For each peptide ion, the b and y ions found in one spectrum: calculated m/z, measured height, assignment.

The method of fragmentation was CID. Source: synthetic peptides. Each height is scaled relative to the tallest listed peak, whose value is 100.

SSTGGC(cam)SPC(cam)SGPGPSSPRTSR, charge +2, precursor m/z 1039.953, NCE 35
363.20 37 y3
519.30 16 y4
550.19 11 b6
593.30 11 y12^2+
616.35 26 y5
637.22 21 b7
673.32 11 y13^2+
721.84 100 y14^2+
734.28 5 b8
765.36 68 y15^2+
790.42 11 y7
845.38 26 y16^2+
873.89 21 y17^2+
887.47 42 y8
894.31 37 b9
902.40 84 y18^2+
909.38 16 b19^2+
944.49 26 y9
952.90 21 b20^2+
981.34 79 b10
996.44 63 y20^2+
1041.54 5 y10
1098.57 53 y11
1185.60 37 y12
1192.44 11 b13
1289.49 11 b14
1442.68 47 y14
1716.71 26 b18
1817.75 11 b19
1904.79 63 b20

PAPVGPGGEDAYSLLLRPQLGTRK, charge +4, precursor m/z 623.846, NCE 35
266.15 3 b3
365.22 18 b4
394.59 3 y10^3+
400.24 3 y7^2+
422.24 6 b5
432.28 4 y11^3+
461.28 11 y4
478.29 29 y8^2+
515.65 13 y13^3+
519.29 1 b6
534.84 76 y9^2+
539.33 4 y14^3+
574.37 3 y5
576.31 3 b7
577.67 25 y15^3+
591.38 86 y10^2+
633.34 3 b8
639.69 1 y17^3+
647.92 19 y11^2+
658.70 3 y18^3+
691.44 100 y12^2+
702.43 3 y6
710.06 37 y20^3+
743.08 5 y21^3+
762.38 6 b9
772.97 37 y13^2+
775.43 71 y22^3+
782.76 3 b23^3+
799.11 3 y23^3+
799.48 14 y7
808.49 8 y14^2+
847.45 4 b17^2+
866.00 9 y15^2+
877.41 9 b10
930.52 3 y16^2+
948.44 19 b11
987.54 1 y18^2+
1111.51 4 b12
1181.75 5 y10
1198.54 3 b13
1311.62 3 b14

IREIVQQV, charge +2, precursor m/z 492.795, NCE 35
246.14 13 y2
256.66 2 b4^2+
270.19 5 b2
370.23 14 b6^2+
374.20 17 y3
399.24 1 b3
434.26 100 b7^2+
473.27 10 y4
512.32 17 b4
611.39 49 b5
715.40 4 y6
739.45 40 b6
867.50 7 b7

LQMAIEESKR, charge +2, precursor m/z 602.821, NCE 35
175.12 4 y1
242.15 32 b2
303.21 4 y2
373.19 12 b3
381.21 2 y6^2+
390.25 10 y3
416.73 3 y7^2+
444.23 10 b4
482.25 48 y8^2+
519.29 16 y4
546.28 19 y9^2+
557.31 8 b5
648.33 48 y5
686.35 2 b6
761.42 41 y6
815.40 4 b7
832.45 50 y7
902.43 3 b8
963.49 100 y8
1030.52 4 b9
1091.55 1 y9

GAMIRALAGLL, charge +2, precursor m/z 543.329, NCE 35
245.19 4 y2
260.11 2 b3
302.21 12 y3
373.24 18 y4
413.78 1 y8^2+
421.24 8 b9^2+
477.78 100 b10^2+
479.30 8 y9^2+
486.33 4 y5
514.82 2 y10^2+
529.29 7 b5
557.37 3 y6
600.33 3 b6
713.47 42 y7
784.45 44 b8
826.55 3 y8
841.47 22 b9
954.56 11 b10

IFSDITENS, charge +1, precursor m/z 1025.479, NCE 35
450.18 11 y4
463.22 13 b4
563.27 5 y5
576.30 46 b5
677.35 24 b6
678.29 4 y6
765.33 13 y7
806.39 100 b7
912.39 4 y8
920.44 82 b8

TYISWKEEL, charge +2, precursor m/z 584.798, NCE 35
259.64 1 y4^2+
261.14 3 y2
265.12 73 b2
352.68 1 y5^2+
378.20 27 b3
390.19 2 y3
396.20 2 y6^2+
452.74 6 y7^2+
454.73 1 b7^2+
465.23 12 b4
518.28 18 y4
519.25 62 b8^2+
534.27 3 y8^2+
651.31 5 b5
704.36 21 y5
779.41 3 b6
791.39 84 y6
904.48 100 y7
908.45 9 b7
1037.49 21 b8

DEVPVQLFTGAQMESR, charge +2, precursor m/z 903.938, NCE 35
344.15 1 b3
391.19 2 y3
522.23 6 y4
540.27 2 b5
634.31 2 y11^2+
650.29 7 y5
668.33 2 b6
683.84 7 y12^2+
721.33 4 y6
732.37 100 y13^2+
778.35 13 y7
781.41 18 b7
879.40 14 y8
928.48 5 b8
1026.47 17 y9
1029.53 7 b9
1086.55 2 b10
1139.55 9 y10
1157.58 5 b11
1267.61 6 y11
1285.64 4 b12
1416.68 2 b13
1463.73 11 y13
1545.73 2 b14